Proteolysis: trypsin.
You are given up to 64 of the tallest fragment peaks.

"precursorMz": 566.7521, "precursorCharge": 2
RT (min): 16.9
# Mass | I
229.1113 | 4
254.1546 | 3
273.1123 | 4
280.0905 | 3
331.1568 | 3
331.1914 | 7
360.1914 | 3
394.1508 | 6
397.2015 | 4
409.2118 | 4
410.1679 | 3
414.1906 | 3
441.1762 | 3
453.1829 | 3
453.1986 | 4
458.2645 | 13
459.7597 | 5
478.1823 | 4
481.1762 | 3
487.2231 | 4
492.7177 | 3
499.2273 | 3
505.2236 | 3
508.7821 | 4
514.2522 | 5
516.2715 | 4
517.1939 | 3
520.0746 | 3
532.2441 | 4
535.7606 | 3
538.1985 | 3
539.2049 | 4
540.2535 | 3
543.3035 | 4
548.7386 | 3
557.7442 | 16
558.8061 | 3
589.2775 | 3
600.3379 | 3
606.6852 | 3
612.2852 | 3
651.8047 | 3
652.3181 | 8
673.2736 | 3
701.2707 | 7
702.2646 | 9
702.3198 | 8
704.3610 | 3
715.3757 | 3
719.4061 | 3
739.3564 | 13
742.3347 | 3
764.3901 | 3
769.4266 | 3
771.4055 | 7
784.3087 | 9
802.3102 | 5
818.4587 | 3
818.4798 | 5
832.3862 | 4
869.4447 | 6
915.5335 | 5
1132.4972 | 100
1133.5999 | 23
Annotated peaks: 331.1914 y3 | 394.1508 b3 | 441.1762 b8-H2O++ | 453.1829 a4 | 481.1762 b4 | 538.1985 b5 | 557.7442 prec-H2O++ | 652.3181 y6 | 673.2736 a6 | 701.2707 b6 | 739.3564 y7 | 784.3087 b7-H2O | 802.3102 b7 | 1132.4972 prec
Match: C[+39.9949]IHSGYTPSK (0.30); C[+39.9949]LHSGYTPSK (0.30); something unlisted (0.40)